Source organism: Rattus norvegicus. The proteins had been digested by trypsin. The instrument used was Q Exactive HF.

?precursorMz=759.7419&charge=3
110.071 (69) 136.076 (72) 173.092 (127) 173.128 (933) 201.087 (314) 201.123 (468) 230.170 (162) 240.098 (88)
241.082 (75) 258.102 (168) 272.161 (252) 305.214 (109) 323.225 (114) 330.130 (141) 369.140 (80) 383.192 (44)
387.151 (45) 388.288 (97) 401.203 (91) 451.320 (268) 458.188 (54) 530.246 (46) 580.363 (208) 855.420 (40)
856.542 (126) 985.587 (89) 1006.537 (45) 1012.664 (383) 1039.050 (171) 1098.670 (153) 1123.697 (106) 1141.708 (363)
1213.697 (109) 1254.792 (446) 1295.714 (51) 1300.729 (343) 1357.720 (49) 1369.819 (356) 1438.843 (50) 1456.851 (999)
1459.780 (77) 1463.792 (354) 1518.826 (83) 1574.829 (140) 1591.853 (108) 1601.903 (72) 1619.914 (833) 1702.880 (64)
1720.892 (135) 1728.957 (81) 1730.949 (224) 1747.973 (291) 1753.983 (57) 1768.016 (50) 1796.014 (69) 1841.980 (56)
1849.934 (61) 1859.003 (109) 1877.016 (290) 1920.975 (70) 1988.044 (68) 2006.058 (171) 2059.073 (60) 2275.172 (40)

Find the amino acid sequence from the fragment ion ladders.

A neutral mass of 2276.204 Da follows from the precursor at m/z 759.7419 with charge 3+.

y series, C-terminal end first, starting from the mass of water plus a proton (19.018):
y1 451.320: +432.302 = K(+304.21)
y2 580.363: +129.043 = E
y3 1012.664: +432.301 = K(+304.21)
y4 1141.708: +129.044 = E
y5 1254.792: +113.084 = L/I
y6 1369.819: +115.027 = D
y7 1456.851: +87.032 = S
y8 1619.914: +163.063 = Y
y9 1747.973: +128.059 = Q
y10 1877.016: +129.043 = E
y11 2006.058: +129.042 = E
From the last y ion to the intact peptide (MH+): 271.15 = a gap of unknown composition

Reading the b ions from the N-terminus, with a proton (1.007) as the start:
b2 201.123: +200.116 = a gap that may be L/I + S, or T + V (this step gives no order)
b3 272.161: +71.038 = A
b4 401.203: +129.042 = E
b5 530.246: +129.043 = E

The steps fix [200.116 Da]AEEQYSDLEK(tmtpro)EK(tmtpro), where a mass stands for residues that they leave open. Each L may be isoleucine.

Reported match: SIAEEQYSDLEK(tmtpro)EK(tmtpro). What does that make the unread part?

SI accounts for the 200.116 gap (calc. 200.116).
The peptide's calculated mass is 2276.203 Da.

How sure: 0.99
Ions assigned: 136.076 = imm. Y; 173.092 = int AE-28; 173.128 = a2; 201.087 = int AE; 201.123 = b2; 272.161 = b3; 305.214 = cleaved tag; 330.130 = int AEE; 369.140 = int EEQ-18; 383.192 = b4-18; 387.151 = int EEQ; 401.203 = b4; 451.320 = y1; 458.188 = int AEEQ; 530.246 = b5; 580.363 = y2; 1012.664 = y3; 1039.050 = y12^2; 1123.697 = y4-18; 1141.708 = y4; 1254.792 = y5; 1369.819 = y6; 1438.843 = y7-18; 1456.851 = y7; 1601.903 = y8-18; 1619.914 = y8; 1730.949 = y9-17; 1747.973 = y9; 1859.003 = y10-18; 1877.016 = y10; 1988.044 = y11-18; 2006.058 = y11; 2059.073 = y12-18